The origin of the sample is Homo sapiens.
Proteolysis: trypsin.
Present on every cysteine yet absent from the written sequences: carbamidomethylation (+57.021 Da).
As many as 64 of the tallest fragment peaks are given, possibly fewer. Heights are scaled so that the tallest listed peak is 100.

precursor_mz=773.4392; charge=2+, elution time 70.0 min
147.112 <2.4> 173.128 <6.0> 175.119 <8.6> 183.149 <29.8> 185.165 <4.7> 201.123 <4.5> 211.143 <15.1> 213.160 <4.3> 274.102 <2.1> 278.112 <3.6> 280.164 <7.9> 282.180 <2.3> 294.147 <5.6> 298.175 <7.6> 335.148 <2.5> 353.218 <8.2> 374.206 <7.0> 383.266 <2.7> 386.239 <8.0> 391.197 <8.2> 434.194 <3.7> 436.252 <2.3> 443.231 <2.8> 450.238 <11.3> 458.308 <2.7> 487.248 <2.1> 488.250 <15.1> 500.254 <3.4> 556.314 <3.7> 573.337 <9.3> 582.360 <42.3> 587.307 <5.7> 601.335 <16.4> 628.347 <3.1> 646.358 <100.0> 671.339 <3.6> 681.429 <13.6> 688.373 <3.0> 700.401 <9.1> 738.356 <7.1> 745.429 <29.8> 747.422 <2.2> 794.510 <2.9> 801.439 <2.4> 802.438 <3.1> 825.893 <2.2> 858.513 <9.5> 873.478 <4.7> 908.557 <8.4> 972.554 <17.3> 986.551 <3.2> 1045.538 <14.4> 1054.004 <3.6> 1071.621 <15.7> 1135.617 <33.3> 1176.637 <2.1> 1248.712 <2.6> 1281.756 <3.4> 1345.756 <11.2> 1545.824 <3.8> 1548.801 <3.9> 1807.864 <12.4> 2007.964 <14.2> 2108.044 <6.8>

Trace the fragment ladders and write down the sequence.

The precursor at m/z 773.4392, charge 2+, has a neutral mass of 1544.864 Da.

y fragments, read from the C-terminus, starting with one water and one proton (19.018):
y1 147.112: +128.094 = K
y2 294.147: +147.035 = M(+15.99)
y ion 450.238: +156.091 = possibly R, or G + V (order not shown)
y ion 646.358: +196.120 = possibly P + V (order not shown)
y ion 745.429: +99.071 = V
y ion 858.513: +113.084 = L/I
y ion 972.554: +114.041 = N
y ion 1135.617: +163.063 = Y
y ion 1248.712: +113.095 = L/I
y ion 1345.756: +97.044 = P
From: last y ion; to: whole peptide (MH+); difference: 200.12 = possibly L/I + S, or T + V (order not shown)

Take a proton (1.007) as the start and read the b series from the N-terminus:
b2 201.123: +200.116 = possibly L/I + S, or T + V (order not shown)
b3 298.175: +97.052 = P
b ion 688.373: +390.198 = a gap (residues unknown)
b ion 801.439: +113.066 = L/I

Combined: [200.116 Da]PLYNLV[196.120 Da][156.091 Da]M(+15.99)K. These steps give only the mass of each gap. Read L as L or I.

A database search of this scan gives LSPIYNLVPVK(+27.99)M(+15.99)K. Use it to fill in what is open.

The gap of 200.116 is LS, calculated 200.116.
The gap of 196.120 is PV, calculated 196.121.
The gap of 156.091 is K(+27.99), calculated 156.090.
The whole peptide comes to 1544.864 Da, against 1544.864 measured.

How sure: 0.90
Peaks accounted for:
ion	m/z
y1	147.112
y2	294.147
y3	450.238
y5	646.358
y6	745.429
y7	858.513
y8	972.554
y9	1135.617
y10	1248.712
y11	1345.756
b2	201.123
b3	298.175
b6	688.373
b7	801.439
y3-CH4SO	386.239
y5-CH4SO	582.360
y6-CH4SO	681.429
y7-CH4SO	794.510
y8-CH4SO	908.557
y9-CH4SO	1071.621
y11-CH4SO	1281.756
b3-H2O	280.164
b5-H2O	556.314
b6-NH3	671.339
a2	173.128
PI-CO internal	183.149
LV-CO internal	185.165
PI internal	211.143
LV internal	213.160
YN internal	278.112
PVK(+27.99) internal	353.218
PIY internal	374.206
IYN internal	391.197
PIYN internal	488.250
PVK(+27.99)M(+15.99) internal	500.254
PIYNL internal	601.335
PIYNLV internal	700.401